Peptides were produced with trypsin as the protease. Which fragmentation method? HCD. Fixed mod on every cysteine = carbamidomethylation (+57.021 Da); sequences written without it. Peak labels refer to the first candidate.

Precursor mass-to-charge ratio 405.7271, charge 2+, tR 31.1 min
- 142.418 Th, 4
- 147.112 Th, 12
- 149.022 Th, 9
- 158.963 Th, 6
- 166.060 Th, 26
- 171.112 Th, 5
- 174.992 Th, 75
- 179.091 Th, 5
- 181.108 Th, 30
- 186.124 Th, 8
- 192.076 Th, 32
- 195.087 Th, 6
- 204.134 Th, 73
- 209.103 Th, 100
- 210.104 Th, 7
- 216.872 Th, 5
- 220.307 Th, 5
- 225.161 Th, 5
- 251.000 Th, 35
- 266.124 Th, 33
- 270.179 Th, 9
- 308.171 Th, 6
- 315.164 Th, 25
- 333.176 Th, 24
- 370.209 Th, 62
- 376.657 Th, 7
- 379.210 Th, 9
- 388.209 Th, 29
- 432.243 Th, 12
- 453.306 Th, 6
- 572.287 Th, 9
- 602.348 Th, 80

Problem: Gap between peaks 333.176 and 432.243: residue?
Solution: A residue mass of 99.068, that of valine (V), matches the observed gap of 99.067.

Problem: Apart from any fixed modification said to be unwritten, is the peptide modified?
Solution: None.

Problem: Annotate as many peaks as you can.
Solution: 147.112 = y_1; 204.134 = y_2; 333.176 = y_3; 432.243 = y_4; 602.348 = y_6; 370.209 = y_7^2; 209.103 = b_2; 266.124 = b_3; 379.210 = b_4; 186.124 = y_2-18; 315.164 = y_3-18; 181.108 = a_2; 171.112 = GI internal; 195.087 = HG internal; 270.179 = GIV internal; 308.171 = HGI internal; 210.104 = b_2 isotope

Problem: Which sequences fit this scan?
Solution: AHGIVEGK, probability 99%

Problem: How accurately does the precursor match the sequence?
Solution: Theoretical m/z 405.7271; mass error +0.1 ppm.